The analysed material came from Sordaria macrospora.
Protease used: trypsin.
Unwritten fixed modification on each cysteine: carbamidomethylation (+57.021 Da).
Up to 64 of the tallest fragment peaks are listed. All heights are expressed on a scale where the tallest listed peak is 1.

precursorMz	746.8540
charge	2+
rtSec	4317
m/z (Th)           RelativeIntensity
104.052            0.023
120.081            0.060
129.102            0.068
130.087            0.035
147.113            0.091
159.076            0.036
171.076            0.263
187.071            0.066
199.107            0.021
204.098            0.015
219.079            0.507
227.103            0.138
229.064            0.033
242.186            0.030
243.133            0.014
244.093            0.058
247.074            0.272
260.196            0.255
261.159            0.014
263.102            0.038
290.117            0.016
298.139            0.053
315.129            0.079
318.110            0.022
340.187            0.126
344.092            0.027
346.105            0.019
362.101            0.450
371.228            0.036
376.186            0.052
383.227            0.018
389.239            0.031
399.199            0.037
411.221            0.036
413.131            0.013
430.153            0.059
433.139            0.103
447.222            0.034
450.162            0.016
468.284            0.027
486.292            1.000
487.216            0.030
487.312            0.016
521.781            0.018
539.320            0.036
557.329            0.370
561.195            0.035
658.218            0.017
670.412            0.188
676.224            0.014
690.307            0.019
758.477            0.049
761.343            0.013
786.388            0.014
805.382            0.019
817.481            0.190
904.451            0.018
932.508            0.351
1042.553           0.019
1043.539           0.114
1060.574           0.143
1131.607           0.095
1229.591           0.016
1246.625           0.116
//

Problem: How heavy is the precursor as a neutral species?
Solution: Computed: 1491.693 Da. Method: (m/z − 1.00728) × 2.

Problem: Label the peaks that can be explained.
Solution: 147.113: y1 | 260.196: y2 | 389.239: y3 | 486.292: y4 | 557.329: y5 | 670.412: y6 | 817.481: y7 | 932.508: y8 | 1060.574: y9 | 1131.607: y10 | 1246.625: y11 | 247.074: b2 | 362.101: b3 | 433.139: b4 | 561.195: b5 | 676.224: b6 | 129.102: y1-H2O | 130.087: y1-NH3 | 242.186: y2-H2O | 371.228: y3-H2O | 468.284: y4-H2O | 539.320: y5-H2O | 1042.553: y9-H2O | 1043.539: y9-NH3 | 521.781: y9-H2O^2 | 229.064: b2-H2O | 344.092: b3-H2O | 658.218: b6-H2O | 219.079: a2 | 159.076: DA-CO internal | 187.071: DA internal | 199.107: PE-CO internal | 227.103: PE internal | 243.133: EI internal | 244.093: QD internal | 261.159: FL internal | 263.102: DF internal | 298.139: APE internal | 315.129: DAQ internal | 318.110: MDA internal | 340.187: PEI internal | 376.186: DFL internal | 411.221: LAPE internal | 430.153: DAQD internal | 447.222: DFLA internal | 104.052: immonium M | 120.081: immonium F

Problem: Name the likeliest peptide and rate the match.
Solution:
  DMDAQDFLAPEIK - 0.99

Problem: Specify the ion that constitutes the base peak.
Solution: m/z 486.292 is identified as y4, representing the last 4 residues (PEIK), charge 1+.

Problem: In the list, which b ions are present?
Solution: b2, b3, b4, b5 and b6.

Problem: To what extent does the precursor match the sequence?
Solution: The theoretical m/z is 746.8530, which gives an error of +1.3 ppm.

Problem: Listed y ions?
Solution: y1, y2, y3, y4, y5, y6, y7, y8, y9, y10 and y11.